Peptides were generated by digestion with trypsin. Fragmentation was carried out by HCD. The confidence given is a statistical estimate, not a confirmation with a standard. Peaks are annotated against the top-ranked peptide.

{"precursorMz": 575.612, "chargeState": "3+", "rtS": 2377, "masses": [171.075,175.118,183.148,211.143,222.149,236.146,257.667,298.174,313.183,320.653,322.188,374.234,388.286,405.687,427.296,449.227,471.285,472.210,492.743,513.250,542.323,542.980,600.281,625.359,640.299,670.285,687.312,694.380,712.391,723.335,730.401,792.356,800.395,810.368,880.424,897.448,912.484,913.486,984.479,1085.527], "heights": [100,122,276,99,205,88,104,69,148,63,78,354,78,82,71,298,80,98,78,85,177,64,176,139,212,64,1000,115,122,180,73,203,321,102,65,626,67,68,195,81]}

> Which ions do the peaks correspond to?
175.118 is y1 | 183.148 is int PI-CO | 211.143 is int PI | 298.174 is int SPI | 449.227 is y8^2 | 471.285 is b2-H3PO4 | 472.210 is b1 | 492.743 is y9^2 | 513.250 is y4 | 542.323 is b3-H3PO4 | 600.281 is y5 | 640.299 is b3 | 670.285 is y6-NH3 | 687.312 is y6 | 723.335 is b4-H2O | 730.401 is b5-H3PO4 | 800.395 is y7 | 810.368 is b5-H2O | 880.424 is y8-NH3 | 897.448 is y8 | 984.479 is y9 | 1085.527 is y10

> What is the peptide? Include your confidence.
[TMTpro]-S[Phospho]PATSPISSNSHR
Reliability: 99%
Other contenders: nothing close

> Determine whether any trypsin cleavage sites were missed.
No.

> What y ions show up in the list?
y1, y4, y5, y6, y7, y8, y9 and y10.

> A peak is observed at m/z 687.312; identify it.
m/z 687.312 is identified as y6, representing the last 6 residues (SSNSHR), charge 1+.